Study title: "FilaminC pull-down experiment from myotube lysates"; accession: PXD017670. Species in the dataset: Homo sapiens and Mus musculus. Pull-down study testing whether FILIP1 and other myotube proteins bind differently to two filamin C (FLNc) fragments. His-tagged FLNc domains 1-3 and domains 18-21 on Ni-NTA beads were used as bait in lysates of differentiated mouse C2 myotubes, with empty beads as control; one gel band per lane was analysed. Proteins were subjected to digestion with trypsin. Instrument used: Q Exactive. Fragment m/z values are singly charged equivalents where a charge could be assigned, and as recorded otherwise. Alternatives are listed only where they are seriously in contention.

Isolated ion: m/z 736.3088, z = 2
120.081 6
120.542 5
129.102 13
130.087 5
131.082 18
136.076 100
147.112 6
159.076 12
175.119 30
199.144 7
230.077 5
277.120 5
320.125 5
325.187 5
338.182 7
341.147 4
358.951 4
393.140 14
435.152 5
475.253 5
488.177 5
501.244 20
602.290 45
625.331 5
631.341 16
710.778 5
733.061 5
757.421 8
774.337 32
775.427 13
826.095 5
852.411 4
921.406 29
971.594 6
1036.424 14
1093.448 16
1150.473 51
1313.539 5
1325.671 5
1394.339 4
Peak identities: 175.119 y1; 501.244 y4; 602.290 y5; 774.337 y7; 921.406 y8; 1036.424 y9; 1093.448 y10; 1150.473 y11; 1313.539 y12; 159.076 b2; 131.082 a2; 230.077 int(ND); 320.125 int(GDF); 393.140 int(YGGD); 435.152 int(DFGD); 120.081 immonium F; 136.076 immonium Y
Top candidate: SAYGGDFGDTPNDR
Confidence in the match: 99%
PTMs: none | Error: +1.3 ppm | Intensity explained: 74% | Cleavages seen: 9 of 13 | Protein's organism: Escherichia coli | Precursor neutral mass: 1470.603 Da | Stretches of unproven order: S1-A2, G8-D9, P11-D13